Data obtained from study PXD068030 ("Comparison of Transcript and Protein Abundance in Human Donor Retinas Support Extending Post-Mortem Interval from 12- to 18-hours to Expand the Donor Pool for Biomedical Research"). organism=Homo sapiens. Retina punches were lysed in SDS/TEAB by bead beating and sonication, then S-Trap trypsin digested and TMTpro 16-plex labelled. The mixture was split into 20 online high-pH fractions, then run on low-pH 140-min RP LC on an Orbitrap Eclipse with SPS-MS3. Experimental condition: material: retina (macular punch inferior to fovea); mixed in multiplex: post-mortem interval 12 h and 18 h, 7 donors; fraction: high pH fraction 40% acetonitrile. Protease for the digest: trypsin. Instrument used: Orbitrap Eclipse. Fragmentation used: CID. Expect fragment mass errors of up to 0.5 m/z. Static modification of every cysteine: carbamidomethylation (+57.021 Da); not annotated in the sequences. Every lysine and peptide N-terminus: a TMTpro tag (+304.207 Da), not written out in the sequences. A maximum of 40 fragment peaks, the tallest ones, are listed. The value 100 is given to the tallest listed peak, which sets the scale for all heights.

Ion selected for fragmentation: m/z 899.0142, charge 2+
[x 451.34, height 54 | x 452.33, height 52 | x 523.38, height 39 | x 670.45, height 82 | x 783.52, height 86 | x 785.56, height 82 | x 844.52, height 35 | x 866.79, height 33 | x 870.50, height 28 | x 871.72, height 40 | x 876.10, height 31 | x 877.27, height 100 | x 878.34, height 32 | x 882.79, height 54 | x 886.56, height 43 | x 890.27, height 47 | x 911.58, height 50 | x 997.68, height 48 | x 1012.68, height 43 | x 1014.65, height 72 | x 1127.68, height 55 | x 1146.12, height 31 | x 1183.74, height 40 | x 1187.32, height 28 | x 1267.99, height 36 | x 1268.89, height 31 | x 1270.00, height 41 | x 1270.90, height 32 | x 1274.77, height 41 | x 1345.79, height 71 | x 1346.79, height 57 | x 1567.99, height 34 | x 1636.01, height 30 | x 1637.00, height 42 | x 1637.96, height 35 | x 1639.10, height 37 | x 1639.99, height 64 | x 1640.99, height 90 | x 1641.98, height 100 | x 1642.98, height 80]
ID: FAFLQTGNYK (near certain)
Mods: only the fixed ones
Chemical formula: C73[13C]14H131N15[15N]4O21
Monoisotopic mass: 1796.0118 Da
Precursor error: +1.1 ppm
Bonds covered: 8 of 9
Taxon: Homo sapiens
Neutral mass: 1796.014 Da
Fragment annotation:
- 451.34: y(1)
- 523.38: b(2)
- 670.45: b(3)
- 783.52: b(4)
- 785.56: y(4)
- 886.56: y(5)
- 890.27: parent-H2O++
- 911.58: b(5)
- 1012.68: b(6)
- 1014.65: y(6)
- 1127.68: y(7)
- 1183.74: b(8)
- 1274.77: y(8)
- 1345.79: y(9)